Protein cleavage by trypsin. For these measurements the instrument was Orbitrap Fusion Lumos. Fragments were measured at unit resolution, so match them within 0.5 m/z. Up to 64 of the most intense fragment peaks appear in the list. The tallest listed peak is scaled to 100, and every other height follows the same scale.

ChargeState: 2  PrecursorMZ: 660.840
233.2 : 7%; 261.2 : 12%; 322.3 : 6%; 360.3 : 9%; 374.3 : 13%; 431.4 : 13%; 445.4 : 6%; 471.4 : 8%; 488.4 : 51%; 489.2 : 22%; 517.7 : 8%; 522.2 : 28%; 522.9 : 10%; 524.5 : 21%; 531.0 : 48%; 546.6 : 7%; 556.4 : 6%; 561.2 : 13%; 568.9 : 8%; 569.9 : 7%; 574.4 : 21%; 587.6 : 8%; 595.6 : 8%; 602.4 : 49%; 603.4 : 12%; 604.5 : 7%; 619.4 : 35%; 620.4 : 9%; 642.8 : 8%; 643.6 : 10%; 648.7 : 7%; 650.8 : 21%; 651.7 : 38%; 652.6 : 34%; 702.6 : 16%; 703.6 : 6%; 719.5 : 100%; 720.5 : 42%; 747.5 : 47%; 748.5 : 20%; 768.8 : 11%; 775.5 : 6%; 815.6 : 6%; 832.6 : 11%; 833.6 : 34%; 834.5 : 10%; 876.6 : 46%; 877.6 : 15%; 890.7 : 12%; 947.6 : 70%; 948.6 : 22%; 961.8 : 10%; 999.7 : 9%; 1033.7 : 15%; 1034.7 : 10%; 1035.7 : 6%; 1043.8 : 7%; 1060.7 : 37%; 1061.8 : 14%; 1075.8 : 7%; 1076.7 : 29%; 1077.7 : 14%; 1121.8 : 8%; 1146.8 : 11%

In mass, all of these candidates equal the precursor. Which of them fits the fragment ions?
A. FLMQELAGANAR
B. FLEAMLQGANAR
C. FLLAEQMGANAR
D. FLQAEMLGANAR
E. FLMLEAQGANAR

Choice C (FLLAEQMGANAR). Per candidate, the matched b and y ions number 12 for A, 12 for B, 20 for C, 13 for D and 12 for E.

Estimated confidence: 99%
Interpreted peaks:
  947.6 y9
  488.4 y5
  602.4 y6-NH3
  531.0 y10 2+
  747.5 y7
  876.6 y8
  651.7 precursor-H2O 2+
  1060.7 y10
  619.4 y6
  833.6 b7
  948.6 y9 13C
  489.2 y5 13C
  574.4 b5
  748.5 y7 13C
  702.6 b6
  877.6 y8 13C
  1061.8 y10 13C
  374.3 b3 or y7 2+
  431.4 y4
  603.4 y6-NH3 13C
  261.2 b2
  890.7 b8
  1146.8 b11
  834.5 b7 13C
  961.8 b9
  360.3 y3
  620.4 y6 13C
  471.4 y5-NH3
  587.6 y11 2+
  546.6 a5
  233.2 a2
  1075.8 b10
  445.4 b4
  815.6 b7-H2O
  556.4 b5-H2O
  703.6 b6 13C